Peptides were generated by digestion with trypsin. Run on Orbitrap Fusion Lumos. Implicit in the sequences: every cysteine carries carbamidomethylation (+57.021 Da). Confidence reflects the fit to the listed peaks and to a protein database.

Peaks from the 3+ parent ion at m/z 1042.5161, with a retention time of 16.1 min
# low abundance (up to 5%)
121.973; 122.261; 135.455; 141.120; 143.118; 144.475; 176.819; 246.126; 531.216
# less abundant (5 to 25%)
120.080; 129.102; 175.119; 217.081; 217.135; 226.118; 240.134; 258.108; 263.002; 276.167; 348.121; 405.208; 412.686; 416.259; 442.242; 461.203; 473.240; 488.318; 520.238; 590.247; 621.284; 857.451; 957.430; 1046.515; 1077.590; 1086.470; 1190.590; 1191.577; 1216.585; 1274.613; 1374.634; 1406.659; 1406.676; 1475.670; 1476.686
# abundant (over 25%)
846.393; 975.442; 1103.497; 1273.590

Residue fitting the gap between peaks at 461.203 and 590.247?
Gap 129.044: glutamate (E), residue mass 129.043.

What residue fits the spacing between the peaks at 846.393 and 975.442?
The observed gap, 129.049, agrees with the residue mass of glutamate (E), 129.043.

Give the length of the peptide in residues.
Its length is 27 residues.

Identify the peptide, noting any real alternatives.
{"SEMIEKPLFDFSLITTGIQEPQTDETR": "99%"}

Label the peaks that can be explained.
120.080  Imm-F
175.119  y_1+
217.081  b_2+
226.118  internal PQ
258.108  internal QE
276.167  y_2+
348.121  b_3+
405.208  y_3+
461.203  b_4+
473.240  internal PLFD
520.238  y_4+
590.247  b_5+
621.284  y_5+
846.393  y_7+
957.430  y_8-H2O+
975.442  y_8+
1086.470  y_9-NH3+
1103.497  y_9+
1190.590  b_10+
1216.585  y_10+
1273.590  y_11+
1374.634  y_12+
1406.659  b_12-H2O+
1475.670  y_13+